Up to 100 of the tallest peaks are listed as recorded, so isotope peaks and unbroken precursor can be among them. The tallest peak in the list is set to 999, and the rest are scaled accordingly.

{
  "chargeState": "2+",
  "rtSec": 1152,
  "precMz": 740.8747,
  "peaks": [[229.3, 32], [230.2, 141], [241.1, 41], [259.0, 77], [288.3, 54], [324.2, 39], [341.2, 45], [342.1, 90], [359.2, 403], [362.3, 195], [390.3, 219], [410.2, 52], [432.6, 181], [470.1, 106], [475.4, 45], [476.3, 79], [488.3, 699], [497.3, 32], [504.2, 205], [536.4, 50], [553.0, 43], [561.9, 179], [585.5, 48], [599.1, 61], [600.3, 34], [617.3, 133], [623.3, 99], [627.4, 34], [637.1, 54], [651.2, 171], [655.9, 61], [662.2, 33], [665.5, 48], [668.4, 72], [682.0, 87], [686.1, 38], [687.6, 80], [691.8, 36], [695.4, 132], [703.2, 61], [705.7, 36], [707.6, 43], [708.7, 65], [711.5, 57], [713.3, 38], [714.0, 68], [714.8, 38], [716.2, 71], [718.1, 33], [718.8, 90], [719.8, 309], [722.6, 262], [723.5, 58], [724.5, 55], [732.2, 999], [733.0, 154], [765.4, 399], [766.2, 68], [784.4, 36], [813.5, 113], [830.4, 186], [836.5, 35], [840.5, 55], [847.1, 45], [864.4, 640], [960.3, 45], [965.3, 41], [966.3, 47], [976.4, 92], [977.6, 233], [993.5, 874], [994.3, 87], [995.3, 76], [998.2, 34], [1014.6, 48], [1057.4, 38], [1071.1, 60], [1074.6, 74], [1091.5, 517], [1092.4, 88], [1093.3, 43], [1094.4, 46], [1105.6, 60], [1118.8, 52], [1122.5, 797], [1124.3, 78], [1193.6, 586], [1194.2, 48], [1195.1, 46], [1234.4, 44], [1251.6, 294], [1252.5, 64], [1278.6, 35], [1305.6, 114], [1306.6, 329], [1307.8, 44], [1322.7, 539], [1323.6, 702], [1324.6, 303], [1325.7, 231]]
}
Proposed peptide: [TMT6plex]-C[Carbamidomethyl]NFNVEEALR
P(correct): 0.99
Theoretical neutral mass: 1479.7343 Da | Share of listed intensity explained: 56% | Backbone bonds with an ion: 9 of 9 | Neutral mass: 1479.735 Da | Order not shown by the fragments: none
Assigned peaks: 288.3 = y2, 359.2 = y3, 488.3 = y4, 617.3 = y5, 830.4 = y7, 977.6 = y8, 1091.5 = y9, 390.3 = b1, 504.2 = b2, 651.2 = b3, 765.4 = b4, 864.4 = b5, 993.5 = b6, 1122.5 = b7, 1193.6 = b8, 1306.6 = b9, 342.1 = y3-NH3, 813.5 = y7-NH3, 976.4 = b6-NH3, 362.3 = a1, 476.3 = a2, 623.3 = a3, 836.5 = a5, 732.2 = precursor-H2O++, 994.3 = b6 iso1, 1092.4 = y9 iso1, 1307.8 = b9 iso1

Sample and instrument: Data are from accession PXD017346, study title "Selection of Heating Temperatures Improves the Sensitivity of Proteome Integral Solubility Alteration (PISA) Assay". Species of origin: Homo sapiens. Conditions of this sample: material: cell line lysate. Protease used: trypsin. Measured on Orbitrap Fusion (CID). Fragment tolerance: 0.5 m/z.